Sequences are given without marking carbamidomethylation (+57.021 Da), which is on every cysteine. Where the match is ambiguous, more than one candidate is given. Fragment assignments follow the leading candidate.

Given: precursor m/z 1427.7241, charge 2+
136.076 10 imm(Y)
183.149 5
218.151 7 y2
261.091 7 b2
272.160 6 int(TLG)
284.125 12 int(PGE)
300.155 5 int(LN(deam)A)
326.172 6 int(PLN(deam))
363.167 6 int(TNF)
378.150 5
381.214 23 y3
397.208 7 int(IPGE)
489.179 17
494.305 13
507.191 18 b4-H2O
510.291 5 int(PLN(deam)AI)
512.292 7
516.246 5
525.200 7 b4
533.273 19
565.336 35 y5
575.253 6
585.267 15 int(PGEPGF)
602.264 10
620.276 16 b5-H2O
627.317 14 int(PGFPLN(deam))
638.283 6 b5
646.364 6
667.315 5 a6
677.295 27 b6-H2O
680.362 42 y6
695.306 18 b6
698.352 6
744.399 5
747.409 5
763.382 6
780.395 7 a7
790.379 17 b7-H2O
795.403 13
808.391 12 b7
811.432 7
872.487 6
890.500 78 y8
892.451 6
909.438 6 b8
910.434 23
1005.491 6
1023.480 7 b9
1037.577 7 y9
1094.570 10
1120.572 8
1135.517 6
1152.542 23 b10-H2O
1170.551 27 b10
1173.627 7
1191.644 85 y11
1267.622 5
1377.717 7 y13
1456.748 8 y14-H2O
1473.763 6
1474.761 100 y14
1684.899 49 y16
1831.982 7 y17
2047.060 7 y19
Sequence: EMYTLGITNFPIPGEPGFPLN(deam)AIYAK
Match probability: 0.99
Elemental formula: C135H200N28O38S
Precursor error: +1.3 ppm
Matched intensity: 77%
From protein: Actin-related protein 2/3 complex subunit 3 (ARPC3, O15145)
Position in protein: 94-119
Neutral mass: 2853.434 Da
Stretches of unproven order: E1-M2, Y3-T4, P11-I12, G14-E15, P16-G17, P19-L20, A22-I23, A25-K26

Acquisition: The sample originates from Homo sapiens. Peptides were generated by digestion with trypsin. The experiment used HCD for fragmentation.